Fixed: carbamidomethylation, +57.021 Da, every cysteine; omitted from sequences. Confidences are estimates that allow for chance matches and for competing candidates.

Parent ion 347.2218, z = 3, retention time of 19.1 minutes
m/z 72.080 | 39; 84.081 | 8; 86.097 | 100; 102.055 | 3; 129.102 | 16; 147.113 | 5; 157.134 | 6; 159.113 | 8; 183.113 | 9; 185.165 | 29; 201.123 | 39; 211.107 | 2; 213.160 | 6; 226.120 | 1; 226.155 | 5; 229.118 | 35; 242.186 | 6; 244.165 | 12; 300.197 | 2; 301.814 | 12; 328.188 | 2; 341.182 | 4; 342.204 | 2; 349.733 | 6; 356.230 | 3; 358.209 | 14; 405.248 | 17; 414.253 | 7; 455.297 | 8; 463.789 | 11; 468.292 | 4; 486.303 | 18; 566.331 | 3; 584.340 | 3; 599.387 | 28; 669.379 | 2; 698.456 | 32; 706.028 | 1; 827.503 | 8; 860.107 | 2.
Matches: {"LVEVLKNPK": 0.99}
Molecular formula: C48H86N12O13
Calculated mass: 1038.6437 Da
Precursor error: -0.2 ppm
Matched intensity: 91%
Backbone bonds with an ion: 8 of 8
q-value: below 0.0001
Source protein: coproporphyrinogen oxidase (SMACR_02306, A0A8S8ZYG4)
Residues: 398-406
Residues the ladder does not order: none
Peaks accounted for: y1 = 147.113, y2 = 244.165, y3 = 358.209, y4 = 486.303, y5 = 599.387, y5++ = 300.197, y6 = 698.456, y6++ = 349.733, y7 = 827.503, y7++ = 414.253, y8++ = 463.789, b2 = 213.160, b3 = 342.204, y1-H2O = 129.102, y2-H2O = 226.155, y3-NH3 = 341.182, y4-H2O = 468.292, y7-H2O++ = 405.248, a2 = 185.165, int. VE-CO = 201.123, int. VE-H2O = 211.107, int. VE = 229.118, int. LK = 242.186, int. VEV = 328.188, int. LKN = 356.230, int. VLKN = 455.297, imm. V = 72.080, imm. K-NH3 = 84.081, imm. L/I = 86.097, imm. E = 102.055

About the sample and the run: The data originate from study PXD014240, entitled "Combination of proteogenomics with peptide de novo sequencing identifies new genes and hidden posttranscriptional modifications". The sample was prepared from Sordaria macrospora. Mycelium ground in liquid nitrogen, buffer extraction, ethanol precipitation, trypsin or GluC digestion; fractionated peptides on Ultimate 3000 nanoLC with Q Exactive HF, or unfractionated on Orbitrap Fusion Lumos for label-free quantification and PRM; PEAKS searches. Recorded for this sample: strain: R19027 (wild type); genotype: wild type; genome: PRJNA391581; material: mycelium; time: 7 days; medium: BMM liquid medium; method: trypsin digestion, pH 8. Enzymatic digestion was performed using trypsin.